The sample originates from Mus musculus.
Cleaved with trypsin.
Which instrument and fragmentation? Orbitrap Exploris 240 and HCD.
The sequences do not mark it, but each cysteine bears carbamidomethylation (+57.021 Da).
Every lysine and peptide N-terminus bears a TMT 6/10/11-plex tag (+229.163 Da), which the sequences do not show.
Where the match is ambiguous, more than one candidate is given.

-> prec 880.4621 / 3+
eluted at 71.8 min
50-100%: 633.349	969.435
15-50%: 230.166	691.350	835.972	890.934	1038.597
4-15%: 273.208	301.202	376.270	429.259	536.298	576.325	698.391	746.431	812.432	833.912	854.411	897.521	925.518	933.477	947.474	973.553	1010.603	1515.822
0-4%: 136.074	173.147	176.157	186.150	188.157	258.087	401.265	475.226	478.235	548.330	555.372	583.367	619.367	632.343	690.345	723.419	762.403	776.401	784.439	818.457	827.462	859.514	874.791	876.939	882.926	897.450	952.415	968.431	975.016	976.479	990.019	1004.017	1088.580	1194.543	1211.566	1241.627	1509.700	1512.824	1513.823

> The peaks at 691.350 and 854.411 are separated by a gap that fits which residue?
That is a gap of 163.061, so it matches tyrosine (Y) (residue mass 163.063).

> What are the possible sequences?
1. AQFDYDPQKDNLIPCK [0.99]

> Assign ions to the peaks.
136.074 [imm(Y)]; 230.166 [whole tag]; 258.087 [PC internal]; 273.208 [a1]; 301.202 [b1]; 376.270 [y1]; 401.265 [a2]; 429.259 [b2]; 536.298 [y2]; 548.330 [a3]; 576.325 [b3]; 583.367 [PQK internal]; 633.349 [y3]; 691.350 [b4]; 698.391 [DPQK internal]; 723.419 [y8++]; 746.431 [y4]; 776.401 [b9++]; 812.432 [PQKDN internal]; 827.462 [y10-NH3++]; 833.912 [b10++]; 835.972 [y10++]; 854.411 [b5]; 859.514 [y5]; 874.791 [p-NH3+++]; 890.934 [b11++]; 925.518 [PQKDNL internal]; 947.474 [b12++]; 952.415 [b6-NH3]; 969.435 [b6]; 973.553 [y6]; 975.016 [y12++]; 1004.017 [b13++]; 1088.580 [y7]; 1194.543 [b8]

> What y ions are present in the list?
y1, y2, y3, y4, y5, y6, y7, y8, y10 and y12.

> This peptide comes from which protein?
55 kDa erythrocyte membrane protein (Mpp1, P70290), residues 165 to 180.

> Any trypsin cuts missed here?
1 found, after K9.

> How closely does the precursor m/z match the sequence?
Taking 880.4751 as the calculated m/z, the error equals -14.7 ppm.